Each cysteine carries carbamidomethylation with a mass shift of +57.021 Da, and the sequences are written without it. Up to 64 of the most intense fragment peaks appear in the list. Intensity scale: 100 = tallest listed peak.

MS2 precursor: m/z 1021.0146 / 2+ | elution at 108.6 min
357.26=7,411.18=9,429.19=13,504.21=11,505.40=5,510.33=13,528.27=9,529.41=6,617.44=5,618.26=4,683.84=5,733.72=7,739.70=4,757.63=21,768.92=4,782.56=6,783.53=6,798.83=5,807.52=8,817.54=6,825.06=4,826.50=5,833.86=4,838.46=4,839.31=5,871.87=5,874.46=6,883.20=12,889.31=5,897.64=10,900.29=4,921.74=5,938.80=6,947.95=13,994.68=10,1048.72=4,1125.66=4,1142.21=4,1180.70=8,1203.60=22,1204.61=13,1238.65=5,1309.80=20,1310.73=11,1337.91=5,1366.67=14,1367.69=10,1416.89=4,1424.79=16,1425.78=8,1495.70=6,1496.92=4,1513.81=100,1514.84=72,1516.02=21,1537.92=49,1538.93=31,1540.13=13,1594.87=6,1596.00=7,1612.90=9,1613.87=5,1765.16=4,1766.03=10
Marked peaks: 504.21 is y5, 617.44 is y6, 1203.60 is y10, 1416.89 is y12, 1513.81 is y13, 757.63 is y13(2+), 1612.90 is y14, 528.27 is b5, 838.46 is b8, 994.68 is b9, 1180.70 is b10, 1309.80 is b11, 1424.79 is b12, 1537.92 is b13, 826.50 is b15(2+), 883.20 is b16(2+), 1495.70 is y13-18, 411.18 is b4-18, 510.33 is b5-18, 429.19 is b4 or y4-18, 505.40 is y5 iso1, 1204.61 is y10 iso1, 1310.73 is b11 iso1, 1425.78 is b12 iso1, 1514.84 is y13 iso1, 1538.93 is b13 iso1, 1613.87 is y14 iso1
Sequence: TVVEVPNVRWEDIGGLEE [0.99]
Formula: C90H141N23O31
Share of listed intensity explained: 67%

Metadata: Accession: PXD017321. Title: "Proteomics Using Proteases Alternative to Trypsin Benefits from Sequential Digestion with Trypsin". The sample was obtained from Schizosaccharomyces pombe OY26. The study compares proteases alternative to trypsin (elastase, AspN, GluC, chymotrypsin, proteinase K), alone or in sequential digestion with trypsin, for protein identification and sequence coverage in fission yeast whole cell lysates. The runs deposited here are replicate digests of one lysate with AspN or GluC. Sample conditions: strain: oy26; material: whole cell lysate; extract: in-gel digest with GluC. The proteins underwent Glu-C digestion. Spectra were recorded on LTQ Orbitrap Elite using CID fragmentation. Fragment tolerance: 0.5 m/z.